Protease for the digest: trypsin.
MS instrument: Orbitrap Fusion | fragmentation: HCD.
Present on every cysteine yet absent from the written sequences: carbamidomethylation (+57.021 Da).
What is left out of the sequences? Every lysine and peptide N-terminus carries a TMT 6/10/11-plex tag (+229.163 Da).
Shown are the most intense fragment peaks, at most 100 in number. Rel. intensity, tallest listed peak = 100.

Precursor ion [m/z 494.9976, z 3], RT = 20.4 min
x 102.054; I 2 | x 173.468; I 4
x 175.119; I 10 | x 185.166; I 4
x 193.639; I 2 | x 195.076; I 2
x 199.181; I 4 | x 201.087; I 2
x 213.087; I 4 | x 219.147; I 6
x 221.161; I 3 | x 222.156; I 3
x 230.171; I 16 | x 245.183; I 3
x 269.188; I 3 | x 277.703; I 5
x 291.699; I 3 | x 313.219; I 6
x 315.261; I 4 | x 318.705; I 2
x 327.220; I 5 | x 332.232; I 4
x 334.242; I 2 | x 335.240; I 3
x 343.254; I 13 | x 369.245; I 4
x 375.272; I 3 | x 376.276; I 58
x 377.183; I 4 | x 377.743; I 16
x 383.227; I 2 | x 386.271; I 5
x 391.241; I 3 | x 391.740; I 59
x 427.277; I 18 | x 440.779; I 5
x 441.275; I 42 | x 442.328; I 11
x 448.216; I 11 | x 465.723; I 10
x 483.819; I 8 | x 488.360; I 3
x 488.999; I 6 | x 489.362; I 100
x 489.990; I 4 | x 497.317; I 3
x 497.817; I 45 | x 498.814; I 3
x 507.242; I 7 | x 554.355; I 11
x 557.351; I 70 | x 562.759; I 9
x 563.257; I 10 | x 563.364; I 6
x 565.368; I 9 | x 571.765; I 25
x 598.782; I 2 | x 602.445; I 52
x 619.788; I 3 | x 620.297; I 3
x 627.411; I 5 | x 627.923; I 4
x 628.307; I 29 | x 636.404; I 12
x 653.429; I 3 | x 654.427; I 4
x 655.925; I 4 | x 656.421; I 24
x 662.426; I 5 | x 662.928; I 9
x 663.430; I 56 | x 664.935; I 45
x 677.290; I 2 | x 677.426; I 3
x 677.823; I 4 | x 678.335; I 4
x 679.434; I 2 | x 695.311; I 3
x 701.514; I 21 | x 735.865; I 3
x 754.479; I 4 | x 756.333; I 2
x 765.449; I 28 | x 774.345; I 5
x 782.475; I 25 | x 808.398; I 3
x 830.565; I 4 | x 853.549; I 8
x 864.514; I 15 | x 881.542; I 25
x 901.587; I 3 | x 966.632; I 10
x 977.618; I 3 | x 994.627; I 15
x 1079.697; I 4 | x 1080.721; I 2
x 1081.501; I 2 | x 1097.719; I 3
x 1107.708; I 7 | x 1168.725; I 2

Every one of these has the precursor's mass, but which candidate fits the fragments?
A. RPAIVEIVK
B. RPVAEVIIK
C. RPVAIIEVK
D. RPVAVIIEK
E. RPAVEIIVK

Answer: B (RPVAEVIIK). Count the b and y ions that match: 6 for A, 21 for B, 11 for C, 11 for D and 12 for E.

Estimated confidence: 0.99
Explained peaks: y2+ at 489.362 | b5++ at 391.740 | y1+ at 376.276 | y3+ at 602.445 | b7++ at 497.817 | b6++ at 441.275 | b5-NH3+ at 765.449 | b6+ at 881.542 | b5+ at 782.475 | y4+ at 701.514 | cleaved tag at 230.171 | b7+ at 994.627 | b6-NH3+ at 864.514 | b4-NH3+ at 636.404 | b8++ at 554.355 | a7+ at 966.632 | b3-NH3+ at 565.368 | a6+ at 853.549 | b8+ at 1107.708 | prec-H2O+++ at 488.999 | b1+ at 386.271 | b4++ at 327.220 | a5+ at 754.479 | y5+ at 830.565 | y8-H2O+ at 1079.697 | y8+ at 1097.719 | b4+ at 653.429 | b3++ at 291.699 | y2++ at 245.183 | y6+ at 901.587 | imm E at 102.054 | b1++ at 193.639 | b4-NH3++ at 318.705 | int AE at 201.087 | b5-NH3++ at 383.227